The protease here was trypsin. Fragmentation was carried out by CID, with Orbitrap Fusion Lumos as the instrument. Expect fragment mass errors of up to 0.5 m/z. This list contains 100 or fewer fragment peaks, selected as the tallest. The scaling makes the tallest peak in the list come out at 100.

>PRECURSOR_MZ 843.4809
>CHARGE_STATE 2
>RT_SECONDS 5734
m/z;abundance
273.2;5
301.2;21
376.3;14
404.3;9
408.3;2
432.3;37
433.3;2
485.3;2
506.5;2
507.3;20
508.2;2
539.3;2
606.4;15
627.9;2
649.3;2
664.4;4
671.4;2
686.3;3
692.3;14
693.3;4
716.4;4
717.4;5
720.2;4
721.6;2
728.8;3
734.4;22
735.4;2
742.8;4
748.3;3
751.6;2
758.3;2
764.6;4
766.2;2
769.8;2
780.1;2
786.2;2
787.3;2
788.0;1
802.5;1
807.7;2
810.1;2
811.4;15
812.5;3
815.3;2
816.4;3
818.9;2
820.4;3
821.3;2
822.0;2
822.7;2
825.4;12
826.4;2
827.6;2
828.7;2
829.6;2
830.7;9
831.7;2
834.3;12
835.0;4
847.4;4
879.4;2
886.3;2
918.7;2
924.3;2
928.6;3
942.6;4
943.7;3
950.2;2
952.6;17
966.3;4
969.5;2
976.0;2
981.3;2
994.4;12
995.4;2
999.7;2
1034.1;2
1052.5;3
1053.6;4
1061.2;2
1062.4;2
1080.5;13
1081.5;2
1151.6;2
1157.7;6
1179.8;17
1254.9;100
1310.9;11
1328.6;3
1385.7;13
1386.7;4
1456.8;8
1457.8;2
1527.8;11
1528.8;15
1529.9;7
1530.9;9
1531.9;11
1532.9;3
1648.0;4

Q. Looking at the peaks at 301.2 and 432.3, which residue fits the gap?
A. The gap amounts to 131.1; the matching residue is methionine (M) at residue mass 131.0.

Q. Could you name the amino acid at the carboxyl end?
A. K (lysine).

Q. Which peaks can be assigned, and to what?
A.
m/z 273.2: a1
m/z 301.2: b1
m/z 376.3: y1
m/z 404.3: a2
m/z 432.3: b2
m/z 433.3: b2 isotope
m/z 507.3: y2
m/z 508.2: y2 isotope
m/z 606.4: y3
m/z 627.9: y8^2
m/z 664.4: a4
m/z 692.3: b4
m/z 716.4: y4-H2O
m/z 717.4: y4-NH3
m/z 734.4: y4
m/z 735.4: y4 isotope
m/z 811.4: a5
m/z 829.6: y5-H2O
m/z 834.3: p-H2O^2
m/z 952.6: b6
m/z 994.4: y6
m/z 995.4: y6 isotope
m/z 1080.5: b7
m/z 1081.5: b7 isotope
m/z 1151.6: a8
m/z 1157.7: y7
m/z 1179.8: b8
m/z 1254.9: y8
m/z 1310.9: b9
m/z 1385.7: y9
m/z 1386.7: y9 isotope

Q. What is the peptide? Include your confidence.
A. (tmt)-AMPYFIQVMK(tmt), probability 99%

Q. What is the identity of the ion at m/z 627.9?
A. At m/z 627.9: y8^2, corresponding to the last 8 residues (PYFIQVMK), charge 2+.

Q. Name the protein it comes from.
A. Clathrin heavy chain 1 (Cltc, Q68FD5), residues 1595 to 1604; it is shared, with other genes numbering 1.

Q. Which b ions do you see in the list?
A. b1, b2, b4, b6, b7, b8 and b9.